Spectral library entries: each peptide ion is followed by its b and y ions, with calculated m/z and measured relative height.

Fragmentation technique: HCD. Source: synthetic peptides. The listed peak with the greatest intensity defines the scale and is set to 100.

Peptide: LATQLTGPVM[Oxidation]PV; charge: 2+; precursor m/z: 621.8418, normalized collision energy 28
118.086 3 y1
185.128 4 b2
215.139 100 y2
286.176 3 b3
362.174 11 y3
414.235 4 b4
527.319 5 b5
558.296 3 y5
615.317 11 y6
628.366 5 b6
685.388 4 b7
716.365 6 y7
782.441 1 b8
829.449 3 y8
881.509 9 b9
1028.544 12 b10

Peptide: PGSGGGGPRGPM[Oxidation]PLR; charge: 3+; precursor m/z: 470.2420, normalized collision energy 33
155.081 29 b2
175.119 24 y1
242.114 8 b3
315.176 2 y5++
385.256 3 y3
512.735 3 b12++
527.285 2 y10++
555.795 6 y11++
584.306 16 y12++
627.822 40 y13++
656.333 100 y14++

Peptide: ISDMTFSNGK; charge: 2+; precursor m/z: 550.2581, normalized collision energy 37
147.113 14 y1
201.123 43 b2
204.134 30 y2
316.150 45 b3
318.177 59 y3
327.166 3 y6++
405.209 100 y4
552.278 67 y5
653.325 77 y6
784.366 45 y7
899.393 49 y8
986.425 95 y9

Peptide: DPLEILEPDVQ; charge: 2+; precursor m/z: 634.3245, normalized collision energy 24
147.076 100 y1
213.087 6 b2
246.145 18 y2
326.171 7 b3
455.214 16 b4
458.225 52 y4
568.298 26 b5
587.267 5 y5
681.382 26 b6
700.351 4 y6
810.424 87 b7
813.435 2 y7
1022.504 22 b9
1121.573 38 b10

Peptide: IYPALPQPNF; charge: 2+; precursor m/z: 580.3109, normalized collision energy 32
166.086 33 y1
277.155 12 b2
280.129 17 y2
374.207 5 b3
377.182 100 y3
445.245 12 b4
558.329 16 b5
602.293 17 y5
783.440 7 b7
883.467 7 y8

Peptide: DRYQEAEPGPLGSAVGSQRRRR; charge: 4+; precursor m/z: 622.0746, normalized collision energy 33
175.119 48 y1
272.135 4 b2
346.654 7 b5++
382.172 8 b6++
446.693 4 b7++
480.615 43 y13+++
499.622 16 y14+++
531.973 100 y15+++
543.324 8 y9++
563.257 14 b4
586.840 12 y10++
615.350 76 y11++
671.892 24 y12++
692.300 34 b5
720.419 44 y13++
748.929 47 y14++
763.337 35 b6
797.456 56 y15++
892.380 90 b7
1046.454 24 b9

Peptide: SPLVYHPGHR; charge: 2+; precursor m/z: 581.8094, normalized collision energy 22
175.119 17 y1
185.092 10 b2
298.176 35 b3
383.691 7 y6++
397.245 47 b4
433.225 22 y7++
466.252 67 y4
489.767 37 y8++
538.293 22 y9++
560.308 24 b5
603.311 60 y5
697.367 43 b6
766.374 100 y6
865.443 20 y7
978.527 11 y8
988.500 13 b9